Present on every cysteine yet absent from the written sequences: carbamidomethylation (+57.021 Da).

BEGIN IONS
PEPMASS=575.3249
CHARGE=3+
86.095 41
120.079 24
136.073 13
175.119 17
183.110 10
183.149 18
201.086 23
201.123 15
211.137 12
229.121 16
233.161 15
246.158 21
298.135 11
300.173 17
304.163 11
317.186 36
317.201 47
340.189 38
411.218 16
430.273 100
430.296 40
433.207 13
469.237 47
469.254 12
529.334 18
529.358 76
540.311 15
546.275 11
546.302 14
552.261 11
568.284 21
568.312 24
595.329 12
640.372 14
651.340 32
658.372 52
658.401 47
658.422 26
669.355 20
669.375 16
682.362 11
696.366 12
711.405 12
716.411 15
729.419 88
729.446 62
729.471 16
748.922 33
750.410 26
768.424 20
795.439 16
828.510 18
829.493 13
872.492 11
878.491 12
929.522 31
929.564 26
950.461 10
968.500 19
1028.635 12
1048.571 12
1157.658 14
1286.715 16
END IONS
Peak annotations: 175.119 y1 +R, 246.158 y2 +A, 317.201 y3 +A, 430.273 y4 +L, 529.358 y5 +V, 658.401 y6 +E, 729.419 y7 +A, 828.510 y8 +V, 929.564 y9 +T, 1028.635 y10 +V, 1157.658 y11 +E, 1286.715 y12 +E, 748.922 y14++ +PL, 696.366 b7, 795.439 b8 +V, 300.173 y3-NH3, 640.372 y6-H2O, 711.405 y7-H2O, 1048.571 b11-H2O, 340.189 PLE internal, 86.095 L/I immonium
Proposed sequence: GGLPLEEVTVAEVLAAR
Confidence: almost certain, 99%
Mods: none
Elemental formula: C76H130N20O25
Monoisotopic mass: 1722.9516 Da
Precursor mass error: +0.7 ppm
Bond coverage: 13 of 16
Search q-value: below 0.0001
Measured neutral mass: 1722.953 Da
Stretches of unproven order: G1-L3, P4-L5

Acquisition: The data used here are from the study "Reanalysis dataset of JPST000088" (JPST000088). The sample was sourced from Homo sapiens. Digestion protease: trypsin. The spectra were recorded on TripleTOF 5600.